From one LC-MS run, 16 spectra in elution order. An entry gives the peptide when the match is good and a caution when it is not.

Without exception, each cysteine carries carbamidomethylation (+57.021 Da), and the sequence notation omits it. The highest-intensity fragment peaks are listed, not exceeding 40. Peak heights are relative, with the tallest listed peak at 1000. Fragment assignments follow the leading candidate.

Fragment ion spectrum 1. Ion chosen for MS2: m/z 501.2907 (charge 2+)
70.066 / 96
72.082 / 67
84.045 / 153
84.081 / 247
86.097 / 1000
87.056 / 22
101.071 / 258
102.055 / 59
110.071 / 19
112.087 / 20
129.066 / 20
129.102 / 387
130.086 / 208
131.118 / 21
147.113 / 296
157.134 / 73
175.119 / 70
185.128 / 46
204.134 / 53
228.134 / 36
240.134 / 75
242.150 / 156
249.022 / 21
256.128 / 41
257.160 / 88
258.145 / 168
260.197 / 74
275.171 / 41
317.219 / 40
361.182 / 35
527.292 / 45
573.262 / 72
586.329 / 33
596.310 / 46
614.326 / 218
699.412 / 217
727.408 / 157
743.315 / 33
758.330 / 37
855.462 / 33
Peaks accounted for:
ion	m/z
y1	147.113
y2	204.134
y3	317.219
b2	257.160
b6	614.326
b9	855.462
y1-H2O	129.102
y1-NH3	130.086
y8-H2O	727.408
b2-NH3	240.134
b6-H2O	596.310
a1	101.071
a6	586.329
AI-CO internal	157.134
AI internal	185.128
AIG internal	242.150
Imm-Q-NH3	84.045
Imm-K-NH3	84.081
Imm-L/I	86.097
Potential peptides: {"QKGGKDAIGK": "85%", "RELAGSIQK": "10%"}

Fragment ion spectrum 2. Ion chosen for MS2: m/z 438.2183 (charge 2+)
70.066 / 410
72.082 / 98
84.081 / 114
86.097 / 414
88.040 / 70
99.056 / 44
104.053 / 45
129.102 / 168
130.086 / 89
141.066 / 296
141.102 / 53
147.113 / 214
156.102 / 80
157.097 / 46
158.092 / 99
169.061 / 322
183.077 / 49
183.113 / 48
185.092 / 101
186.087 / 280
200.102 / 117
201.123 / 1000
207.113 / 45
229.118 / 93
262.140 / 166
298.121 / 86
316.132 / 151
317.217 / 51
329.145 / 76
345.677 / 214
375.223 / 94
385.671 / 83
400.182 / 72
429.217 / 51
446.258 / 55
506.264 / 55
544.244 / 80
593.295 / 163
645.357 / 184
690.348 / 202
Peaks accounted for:
ion	m/z
y1	147.113
y2	262.140
y3	375.223
y4	506.264
y5	593.295
y6	690.348
y6^2	345.677
b2	186.087
y1-H2O	129.102
y1-NH3	130.086
b2-NH3	169.061
a2	158.092
precursor-H2O^2	429.217
PS-CO internal	157.097
PS internal	185.092
LD-CO internal	201.123
LD internal	229.118
PSM-H2O internal	298.121
PSM internal	316.132
PSMLD internal	544.244
Imm-P	70.066
Imm-K-NH3	84.081
Imm-L/I	86.097
Imm-D	88.040
Imm-M	104.053
Potential peptides: {"ANPSMLDK": "95%"}

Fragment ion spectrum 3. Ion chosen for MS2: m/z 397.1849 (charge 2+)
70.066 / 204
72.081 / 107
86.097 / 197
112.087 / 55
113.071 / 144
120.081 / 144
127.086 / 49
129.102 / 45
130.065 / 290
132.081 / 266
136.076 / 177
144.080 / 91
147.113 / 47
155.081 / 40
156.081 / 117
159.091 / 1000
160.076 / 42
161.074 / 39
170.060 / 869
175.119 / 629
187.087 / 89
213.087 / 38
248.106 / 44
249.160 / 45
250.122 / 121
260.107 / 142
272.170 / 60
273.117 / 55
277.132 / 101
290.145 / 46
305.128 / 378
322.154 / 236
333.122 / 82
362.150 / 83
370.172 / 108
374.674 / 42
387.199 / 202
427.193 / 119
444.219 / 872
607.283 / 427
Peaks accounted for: no assignments
Potential peptides: not identified

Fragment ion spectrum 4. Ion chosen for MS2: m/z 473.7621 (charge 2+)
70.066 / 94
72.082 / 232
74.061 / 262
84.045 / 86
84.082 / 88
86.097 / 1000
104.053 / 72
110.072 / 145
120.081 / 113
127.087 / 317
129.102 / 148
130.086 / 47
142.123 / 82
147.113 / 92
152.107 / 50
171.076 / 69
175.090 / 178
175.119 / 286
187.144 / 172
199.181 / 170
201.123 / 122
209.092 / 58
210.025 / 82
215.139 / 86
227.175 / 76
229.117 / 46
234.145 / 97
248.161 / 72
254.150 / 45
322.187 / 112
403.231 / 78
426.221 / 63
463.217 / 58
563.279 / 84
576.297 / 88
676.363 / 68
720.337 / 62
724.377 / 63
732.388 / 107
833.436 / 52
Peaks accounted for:
ion	m/z
y1	147.113
y2	234.145
y4	463.217
y5	576.297
y7	732.388
y8	833.436
b2	215.139
y1-H2O	129.102
y1-NH3	130.086
b3-H2O	254.150
a2	187.144
Imm-V	72.082
Imm-T	74.061
Imm-K-NH3	84.082
Imm-L/I	86.097
Potential peptides: {"LTGVLNDSK": "90%"}

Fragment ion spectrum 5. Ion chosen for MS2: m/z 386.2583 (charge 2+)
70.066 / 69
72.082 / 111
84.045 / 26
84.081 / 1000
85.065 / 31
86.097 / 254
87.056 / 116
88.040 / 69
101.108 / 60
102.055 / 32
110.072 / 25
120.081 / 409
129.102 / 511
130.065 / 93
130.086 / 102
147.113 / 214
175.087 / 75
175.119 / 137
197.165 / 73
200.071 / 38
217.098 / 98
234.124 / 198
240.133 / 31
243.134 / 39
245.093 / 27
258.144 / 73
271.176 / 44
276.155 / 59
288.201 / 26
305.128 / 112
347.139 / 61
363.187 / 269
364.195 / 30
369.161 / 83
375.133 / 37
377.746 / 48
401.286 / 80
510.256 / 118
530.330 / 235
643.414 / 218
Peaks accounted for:
ion	m/z
y1	147.113
y6	643.414
y1-H2O	129.102
y1-NH3	130.086
a1	101.108
precursor-NH3^2	377.746
Imm-Q-NH3	84.045
Imm-K-NH3	84.081
Imm-L/I	86.097
Potential peptides: {"KAIQALK": "30%", "KIALGAAK": "20%"}

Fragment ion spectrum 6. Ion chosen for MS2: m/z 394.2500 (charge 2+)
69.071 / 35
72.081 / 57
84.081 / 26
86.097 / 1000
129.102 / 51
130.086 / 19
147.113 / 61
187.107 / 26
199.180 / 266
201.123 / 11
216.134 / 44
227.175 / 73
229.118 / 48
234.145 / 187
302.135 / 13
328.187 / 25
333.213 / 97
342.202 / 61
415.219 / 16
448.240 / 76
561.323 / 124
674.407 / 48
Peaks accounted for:
ion	m/z
y1	147.113
y2	234.145
y3	333.213
y4	448.240
y5	561.323
y6	674.407
b2	227.175
y1-H2O	129.102
y1-NH3	130.086
y2-H2O	216.134
a2	199.180
VS internal	187.107
ID-CO internal	201.123
ID internal	229.118
DVS internal	302.135
IDV internal	328.187
LID internal	342.202
IDVS internal	415.219
Imm-V	72.081
Imm-K-NH3	84.081
Imm-L/I	86.097
Potential peptides: {"ILIDVSK": "95%"}

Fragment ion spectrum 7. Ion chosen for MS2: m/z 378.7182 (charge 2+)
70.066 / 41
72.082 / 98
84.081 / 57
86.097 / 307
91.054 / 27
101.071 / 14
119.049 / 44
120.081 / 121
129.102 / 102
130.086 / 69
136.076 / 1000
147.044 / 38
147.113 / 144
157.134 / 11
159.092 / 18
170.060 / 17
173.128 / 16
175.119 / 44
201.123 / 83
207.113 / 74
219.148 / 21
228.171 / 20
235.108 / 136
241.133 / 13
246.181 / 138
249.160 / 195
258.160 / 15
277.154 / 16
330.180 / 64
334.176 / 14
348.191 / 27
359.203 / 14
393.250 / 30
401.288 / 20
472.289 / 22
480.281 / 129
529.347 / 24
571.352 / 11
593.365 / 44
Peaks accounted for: no assignments
Potential peptides: not identified

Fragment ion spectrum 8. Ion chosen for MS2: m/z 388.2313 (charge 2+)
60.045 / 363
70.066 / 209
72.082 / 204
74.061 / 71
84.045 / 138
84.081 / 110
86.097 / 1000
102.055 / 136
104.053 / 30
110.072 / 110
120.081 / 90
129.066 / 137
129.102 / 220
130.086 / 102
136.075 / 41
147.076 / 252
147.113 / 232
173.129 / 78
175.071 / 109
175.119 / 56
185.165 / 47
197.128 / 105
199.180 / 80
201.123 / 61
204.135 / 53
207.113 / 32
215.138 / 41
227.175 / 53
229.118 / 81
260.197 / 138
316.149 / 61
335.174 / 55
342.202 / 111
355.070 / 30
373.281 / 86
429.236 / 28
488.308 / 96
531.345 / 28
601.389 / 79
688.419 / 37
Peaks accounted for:
ion	m/z
y1	147.113
y2	260.197
y3	373.281
y4	488.308
y5	601.389
y6	688.419
b2	175.071
y1-H2O	129.102
y1-NH3	130.086
a1	60.045
a2	147.076
SL-CO internal	173.129
LL-CO internal	199.180
SL internal	201.123
LL internal	227.175
LD internal	229.118
SLD internal	316.149
LDL internal	342.202
SLDL internal	429.236
Imm-K-NH3	84.081
Imm-L/I	86.097
Potential peptides: {"SSLDLLK": "98%"}

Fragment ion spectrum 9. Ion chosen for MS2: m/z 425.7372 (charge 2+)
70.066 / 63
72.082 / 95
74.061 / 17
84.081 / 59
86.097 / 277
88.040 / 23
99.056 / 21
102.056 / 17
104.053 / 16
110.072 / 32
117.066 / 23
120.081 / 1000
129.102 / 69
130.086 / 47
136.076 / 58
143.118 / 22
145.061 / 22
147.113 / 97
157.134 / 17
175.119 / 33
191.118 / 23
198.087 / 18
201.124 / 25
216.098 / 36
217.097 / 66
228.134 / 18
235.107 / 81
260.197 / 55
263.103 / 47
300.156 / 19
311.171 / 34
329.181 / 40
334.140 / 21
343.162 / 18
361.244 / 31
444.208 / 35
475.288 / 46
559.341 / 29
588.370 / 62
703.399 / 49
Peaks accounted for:
ion	m/z
y1	147.113
y2	260.197
y3	361.244
y4	475.288
y5	588.370
y6	703.399
b2	263.103
y1-H2O	129.102
y1-NH3	130.086
a2	235.107
NT-H2O internal	198.087
NT internal	216.098
IN internal	228.134
INT-H2O internal	311.171
INT internal	329.181
DIN internal	343.162
DINT internal	444.208
Imm-T	74.061
Imm-K-NH3	84.081
Imm-L/I	86.097
Imm-D	88.040
Imm-F	120.081
Potential peptides: {"FDINTLK": "95%"}

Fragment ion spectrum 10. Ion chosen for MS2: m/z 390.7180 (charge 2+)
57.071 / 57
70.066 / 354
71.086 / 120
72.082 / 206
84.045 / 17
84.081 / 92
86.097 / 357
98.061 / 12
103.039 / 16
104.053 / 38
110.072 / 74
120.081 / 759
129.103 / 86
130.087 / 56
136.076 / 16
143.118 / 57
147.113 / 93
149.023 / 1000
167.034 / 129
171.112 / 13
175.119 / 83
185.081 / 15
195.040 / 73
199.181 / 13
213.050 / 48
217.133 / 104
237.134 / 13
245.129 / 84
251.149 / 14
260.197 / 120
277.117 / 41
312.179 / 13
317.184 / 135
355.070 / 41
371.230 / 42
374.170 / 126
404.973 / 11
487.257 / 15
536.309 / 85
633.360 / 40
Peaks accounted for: no assignments
Potential peptides: unknown

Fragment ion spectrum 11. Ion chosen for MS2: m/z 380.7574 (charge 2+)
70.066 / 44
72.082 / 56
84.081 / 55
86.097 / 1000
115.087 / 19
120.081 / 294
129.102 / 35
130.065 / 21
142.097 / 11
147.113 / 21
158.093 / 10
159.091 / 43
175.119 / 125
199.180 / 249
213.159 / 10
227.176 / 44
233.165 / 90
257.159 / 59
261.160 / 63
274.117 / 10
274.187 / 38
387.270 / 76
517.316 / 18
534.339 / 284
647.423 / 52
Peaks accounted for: no assignments
Potential peptides: no confident match

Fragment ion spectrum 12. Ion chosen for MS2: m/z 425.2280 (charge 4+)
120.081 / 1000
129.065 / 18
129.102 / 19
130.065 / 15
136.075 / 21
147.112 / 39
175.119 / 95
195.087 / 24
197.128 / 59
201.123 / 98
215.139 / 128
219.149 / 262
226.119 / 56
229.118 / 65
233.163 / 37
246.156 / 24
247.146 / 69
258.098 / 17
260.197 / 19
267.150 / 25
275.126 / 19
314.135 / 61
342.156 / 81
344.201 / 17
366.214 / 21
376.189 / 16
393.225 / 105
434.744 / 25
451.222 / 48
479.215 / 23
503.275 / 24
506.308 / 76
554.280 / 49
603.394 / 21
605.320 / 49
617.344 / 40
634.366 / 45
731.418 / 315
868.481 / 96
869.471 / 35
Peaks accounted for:
ion	m/z
y1	175.119
y2	246.156
y3	393.225
y4	506.308
y5	634.366
y6	731.418
y6^2	366.214
y7	868.481
y7^2	434.744
y8^2	503.275
y10^2	605.320
b2	247.146
b3	376.189
y5-NH3	617.344
a2	219.149
GH internal	195.087
VE-CO internal	201.123
PQ internal	226.119
VE internal	229.118
HH internal	275.126
FGH internal	342.156
FGHH internal	479.215
Imm-F	120.081
Potential peptides: {"FVEIFGHHPQIFAR": "90%", "FIDIFGHHPQIFAR": "10%"}

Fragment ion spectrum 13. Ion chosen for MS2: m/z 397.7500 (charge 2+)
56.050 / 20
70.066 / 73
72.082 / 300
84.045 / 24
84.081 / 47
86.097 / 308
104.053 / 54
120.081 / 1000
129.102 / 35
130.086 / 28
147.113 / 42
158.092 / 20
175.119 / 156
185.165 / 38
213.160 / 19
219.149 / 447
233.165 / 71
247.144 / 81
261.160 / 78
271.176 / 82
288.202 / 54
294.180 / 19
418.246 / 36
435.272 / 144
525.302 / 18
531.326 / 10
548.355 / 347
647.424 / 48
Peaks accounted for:
ion	m/z
y1	147.113
y2	261.160
b4	435.272
y1-H2O	129.102
y1-NH3	130.086
y5-NH3^2	271.176
Imm-V	72.082
Imm-K-NH3	84.081
Potential peptides: {"VHVVVNK": "35%"}

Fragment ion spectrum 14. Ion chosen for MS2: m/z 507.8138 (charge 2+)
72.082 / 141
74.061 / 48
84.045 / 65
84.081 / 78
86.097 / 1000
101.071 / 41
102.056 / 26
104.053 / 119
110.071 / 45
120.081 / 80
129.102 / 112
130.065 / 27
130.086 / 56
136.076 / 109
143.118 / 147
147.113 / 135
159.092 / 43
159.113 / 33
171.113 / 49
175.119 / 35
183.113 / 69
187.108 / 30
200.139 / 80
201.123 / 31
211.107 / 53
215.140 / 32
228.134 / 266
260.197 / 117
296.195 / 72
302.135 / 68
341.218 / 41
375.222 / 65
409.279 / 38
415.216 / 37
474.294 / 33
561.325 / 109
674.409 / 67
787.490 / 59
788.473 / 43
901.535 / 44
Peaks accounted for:
ion	m/z
y1	147.113
y2	260.197
y3	375.222
y4	474.294
y5	561.325
y6	674.409
y7	787.490
y8	901.535
b2	228.134
b3	341.218
y1-H2O	129.102
y1-NH3	130.086
b2-NH3	211.107
a2	200.139
SV-CO internal	159.113
LS-H2O internal	183.113
SV internal	187.108
LS internal	201.123
SVD internal	302.135
LSVD internal	415.216
Imm-V	72.082
Imm-K-NH3	84.081
Imm-L/I	86.097
Potential peptides: {"INLLSVDLK": "99%"}

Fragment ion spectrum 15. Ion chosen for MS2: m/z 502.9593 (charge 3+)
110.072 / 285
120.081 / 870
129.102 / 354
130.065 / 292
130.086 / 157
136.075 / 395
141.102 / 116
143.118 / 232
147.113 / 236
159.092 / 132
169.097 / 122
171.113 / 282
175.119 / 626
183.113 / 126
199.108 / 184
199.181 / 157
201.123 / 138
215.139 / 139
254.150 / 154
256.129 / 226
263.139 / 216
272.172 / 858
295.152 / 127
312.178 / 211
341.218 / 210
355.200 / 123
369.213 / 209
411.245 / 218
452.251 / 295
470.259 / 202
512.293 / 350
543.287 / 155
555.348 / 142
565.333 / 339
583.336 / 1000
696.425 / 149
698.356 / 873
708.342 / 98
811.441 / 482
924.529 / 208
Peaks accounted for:
ion	m/z
y1	175.119
y2	312.178
y3	411.245
y4	512.293
y6	698.356
y7	811.441
b2	199.108
b3	256.129
b4	369.213
b5	470.259
b6	583.336
b7	696.425
b9	924.529
y2-NH3	295.152
b5-H2O	452.251
b6-H2O	565.333
a2	171.113
a4	341.218
a6	555.348
TV-H2O internal	183.113
TV internal	201.123
IT internal	215.139
Imm-H	110.072
Potential peptides: {"PTGITLLLDATVHR": "90%"}

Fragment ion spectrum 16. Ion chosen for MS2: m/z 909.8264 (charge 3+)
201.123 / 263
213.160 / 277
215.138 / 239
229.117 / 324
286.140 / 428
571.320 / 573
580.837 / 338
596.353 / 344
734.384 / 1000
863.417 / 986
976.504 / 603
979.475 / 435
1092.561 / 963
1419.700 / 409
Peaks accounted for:
ion	m/z
y5	571.320
y6	734.384
y7	863.417
y8	976.504
y12-NH3	1419.700
b11-H2O^2	580.837
VI internal	213.160
Potential peptides: {"QLNKPVIVASQLLESMIEYPTPTR": "60%"}

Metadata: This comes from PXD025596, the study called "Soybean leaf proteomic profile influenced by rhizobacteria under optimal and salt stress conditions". Source species: Glycine max. Sample details: material: leaf; setting: growth chamber, vermiculite; time: 28 days after planting. Digested with trypsin. Instrument used: Q Exactive HF.